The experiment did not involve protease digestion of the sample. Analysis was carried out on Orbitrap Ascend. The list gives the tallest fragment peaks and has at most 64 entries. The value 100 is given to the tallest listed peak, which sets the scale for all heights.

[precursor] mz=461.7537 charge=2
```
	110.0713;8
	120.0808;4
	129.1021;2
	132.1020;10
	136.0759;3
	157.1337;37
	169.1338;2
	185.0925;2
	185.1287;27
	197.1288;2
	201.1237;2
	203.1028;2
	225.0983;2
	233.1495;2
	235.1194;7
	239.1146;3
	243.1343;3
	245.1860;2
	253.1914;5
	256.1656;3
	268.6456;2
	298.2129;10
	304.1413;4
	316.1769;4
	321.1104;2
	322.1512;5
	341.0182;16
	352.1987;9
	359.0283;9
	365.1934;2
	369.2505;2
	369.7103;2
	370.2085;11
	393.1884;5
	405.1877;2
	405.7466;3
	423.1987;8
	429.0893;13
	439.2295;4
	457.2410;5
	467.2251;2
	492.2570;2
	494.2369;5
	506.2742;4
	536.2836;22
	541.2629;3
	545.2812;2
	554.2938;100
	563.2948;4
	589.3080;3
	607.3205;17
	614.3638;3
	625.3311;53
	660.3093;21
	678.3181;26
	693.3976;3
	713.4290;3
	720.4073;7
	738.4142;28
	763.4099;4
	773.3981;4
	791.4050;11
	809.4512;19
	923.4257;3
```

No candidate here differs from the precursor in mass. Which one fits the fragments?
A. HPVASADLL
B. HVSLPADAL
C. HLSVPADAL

A, namely HPVASADLL.

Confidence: 0.99
Explained peaks: 110.0713 immonium H, 132.1020 y1, 235.1194 b2, 245.1860 y2, 316.1769 b3-H2O, 492.2570 b5, 545.2812 b6-H2O, 563.2948 b6, 660.3093 b7-H2O, 678.3181 b7, 763.4099 a8, 773.3981 b8-H2O, 791.4050 b8
Looks chimeric with: LAIAPSHTL/2 at m/z 461.77, with 185.1287 b2, 233.1495 y2, 298.2129 b3, 369.2505 b4, 370.2085 y3, 457.2410 y4, 554.2938 y5, 625.3311 y6, 738.4142 y7, 809.4512 y8